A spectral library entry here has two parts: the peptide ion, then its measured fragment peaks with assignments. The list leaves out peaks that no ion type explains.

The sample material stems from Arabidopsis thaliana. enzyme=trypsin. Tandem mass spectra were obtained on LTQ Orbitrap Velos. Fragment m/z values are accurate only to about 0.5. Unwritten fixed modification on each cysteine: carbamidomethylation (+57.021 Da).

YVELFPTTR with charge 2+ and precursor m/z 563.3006
235.14[30] a2,263.14[27] b2,311.38[3] y5²⁺,392.24[27] b3,
393.23[7] b3 M+1,432.40[8] y7²⁺,474.36[100] y4,475.35[27] y4 M+1,
477.36[10] a4,505.37[42] b4,603.34[14] y5-H2O,621.43[91] y5,
622.46[33] y5 M+1,624.43[10] a5,652.45[40] b5,653.46[18] b5 M+1,
734.48[32] y6,735.49[13] y6 M+1,845.51[3] y7-H2O,863.61[76] y7,
864.54[37] y7 M+1
Match confidence: 99%

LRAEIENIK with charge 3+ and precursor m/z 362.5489
130.11[4] y1-NH3,147.13[6] y1,171.17[2] b3²⁺,235.73[20] b4²⁺,
253.16[8] b2-NH3,292.31[25] b5²⁺,308.67[24] y5²⁺,374.34[35] y3,
409.07[10] y7²⁺,470.35[82] b4 or b8²⁺,478.03[9] y8-H2O²⁺,485.34[22] y4-H2O,
486.68[15] y8²⁺,503.37[100] y4,504.40[24] y4 M+1,565.45[4] b5-H2O,
583.48[15] b5,584.52[4] b5 M+1,599.41[5] y5-NH3,616.44[22] y5,
617.49[7] y5 M+1,826.56[1] b7
Match confidence: 90%